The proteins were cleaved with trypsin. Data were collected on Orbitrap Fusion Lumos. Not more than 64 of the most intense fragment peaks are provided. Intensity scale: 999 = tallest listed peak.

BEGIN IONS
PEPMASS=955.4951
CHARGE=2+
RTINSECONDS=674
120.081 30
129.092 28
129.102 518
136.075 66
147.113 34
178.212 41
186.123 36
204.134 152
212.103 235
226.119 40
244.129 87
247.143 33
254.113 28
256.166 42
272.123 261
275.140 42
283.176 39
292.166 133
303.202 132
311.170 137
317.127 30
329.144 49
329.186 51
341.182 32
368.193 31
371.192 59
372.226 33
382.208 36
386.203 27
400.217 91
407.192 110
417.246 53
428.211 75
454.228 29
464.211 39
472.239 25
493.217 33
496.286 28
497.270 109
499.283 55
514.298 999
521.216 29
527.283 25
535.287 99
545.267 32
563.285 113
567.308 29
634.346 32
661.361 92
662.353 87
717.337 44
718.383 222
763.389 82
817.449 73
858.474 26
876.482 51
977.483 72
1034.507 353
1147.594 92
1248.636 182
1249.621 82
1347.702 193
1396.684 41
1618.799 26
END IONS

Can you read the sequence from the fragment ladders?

With m/z 955.4951 and charge 2+, the precursor has a neutral mass of 1908.976 Da.

With water plus a proton (19.018) as the starting point, the y ladder from the C-terminus reads:
y1 147.113: +128.095 = K
y2 204.134: +57.021 = G
y3 303.202: +99.068 = V
y4 417.246: +114.044 = N
y5 514.298: +97.052 = P
y6 661.361: +147.063 = F
y7 718.383: +57.022 = G
y8 817.449: +99.066 = V
y9 977.483: +160.034 = C(+57.02)
y10 1034.507: +57.024 = G
y11 1147.594: +113.087 = L/I
y12 1248.636: +101.042 = T
y13 1347.702: +99.066 = V
The gap from the last y ion to the whole peptide (MH+) is 562.28, which corresponds to a gap that this step does not resolve

For the b series, read from the N-terminus and start from a proton (1.007):
b2 292.166: +291.159 = a gap that fits K + Y (order open)
b3 407.192: +115.026 = D
b4 464.211: +57.019 = G
b5 563.285: +99.074 = V
b6 662.353: +99.068 = V
b7 763.389: +101.036 = T
b8 876.482: +113.093 = L/I
b(n) 1249.621: +373.139 = a gap that this step does not resolve
b(n) 1396.684: +147.063 = F

Putting the steps together: <291.159>DGVVTLGC(+57.02)VGFPNVGK. This is not a full sequence. Leu and Ile weigh the same, so both are written L.

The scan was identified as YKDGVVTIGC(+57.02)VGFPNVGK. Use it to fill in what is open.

291.159 = YK (calculated 291.158)
Calculated mass 1908.977 Da; observed 1908.976 Da.

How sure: confident
Annotation: 120.081 is imm. F | 129.102 is y1-H2O+ | 136.075 is imm. Y | 147.113 is y1+ | 186.123 is y2-H2O+ | 204.134 is y2+ | 212.103 is int PN | 244.129 is int KD | 256.166 is int GVV | 272.123 is int DGV | 275.140 is b2-NH3+ | 292.166 is b2+ | 303.202 is y3+ | 311.170 is int PNV | 317.127 is int GC(+57.02)V | 368.193 is int PNVG | 371.192 is int DGVV | 400.217 is y4-NH3+ | 407.192 is b3+ | 417.246 is y4+ | 464.211 is b4+ | 497.270 is y5-NH3+ | 514.298 is y5+ | 535.287 is a5+ | 545.267 is b5-H2O+ | 563.285 is b5+ | 661.361 is y6+ | 662.353 is b6+ | 718.383 is y7+ | 763.389 is b7+ | 817.449 is y8+ | 858.474 is b8-H2O+ | 876.482 is b8+ | 977.483 is y9+ | 1034.507 is y10+ | 1147.594 is y11+ | 1248.636 is y12+ | 1249.621 is b12+ | 1347.702 is y13+ | 1396.684 is b13+ | 1618.799 is y16+